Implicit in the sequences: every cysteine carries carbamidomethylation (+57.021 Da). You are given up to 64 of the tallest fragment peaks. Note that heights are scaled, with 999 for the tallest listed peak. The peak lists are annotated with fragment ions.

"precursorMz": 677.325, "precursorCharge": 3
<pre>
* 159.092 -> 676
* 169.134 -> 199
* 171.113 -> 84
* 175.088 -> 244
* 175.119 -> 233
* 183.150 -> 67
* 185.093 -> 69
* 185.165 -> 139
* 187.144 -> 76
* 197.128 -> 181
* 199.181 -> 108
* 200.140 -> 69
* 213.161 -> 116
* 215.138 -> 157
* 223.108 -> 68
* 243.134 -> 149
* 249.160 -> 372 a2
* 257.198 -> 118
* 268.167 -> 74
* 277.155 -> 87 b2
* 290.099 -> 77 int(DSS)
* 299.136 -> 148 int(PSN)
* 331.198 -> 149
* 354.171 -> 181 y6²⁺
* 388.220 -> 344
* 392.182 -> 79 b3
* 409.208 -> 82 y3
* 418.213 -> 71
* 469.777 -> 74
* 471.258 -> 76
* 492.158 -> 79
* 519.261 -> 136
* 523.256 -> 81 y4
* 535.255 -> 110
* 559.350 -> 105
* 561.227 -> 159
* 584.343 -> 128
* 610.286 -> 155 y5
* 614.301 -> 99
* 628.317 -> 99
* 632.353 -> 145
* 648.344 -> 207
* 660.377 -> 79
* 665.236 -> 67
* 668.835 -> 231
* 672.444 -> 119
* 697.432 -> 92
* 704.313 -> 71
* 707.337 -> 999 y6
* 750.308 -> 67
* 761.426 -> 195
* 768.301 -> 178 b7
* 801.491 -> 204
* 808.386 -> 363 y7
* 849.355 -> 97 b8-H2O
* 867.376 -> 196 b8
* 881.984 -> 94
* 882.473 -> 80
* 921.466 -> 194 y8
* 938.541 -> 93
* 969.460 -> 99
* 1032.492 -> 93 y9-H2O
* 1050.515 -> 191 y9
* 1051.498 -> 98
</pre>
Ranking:
1. LYDSSSDVIELTPSNFDK | confident, 99%
Modifications: none
Formula: C89H136N20O34
Explained intensity: 36%
Protein match: protein disulfide-isomerase (A0A8R1WL22)
Protein positions: 19-36
Species: Bombyx mori
Precursor neutral mass: 2028.953 Da
Order not shown by the fragments: L1-Y2, S4-D7, F16-K18

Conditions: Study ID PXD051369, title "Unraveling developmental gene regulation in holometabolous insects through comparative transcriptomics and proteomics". In terms of species, the sample is from Bombyx mori. The sample: material: whole animal; time: egg, freshly laid (white); stage: egg. The protease used was trypsin. Measured on Orbitrap Exploris 480 (HCD).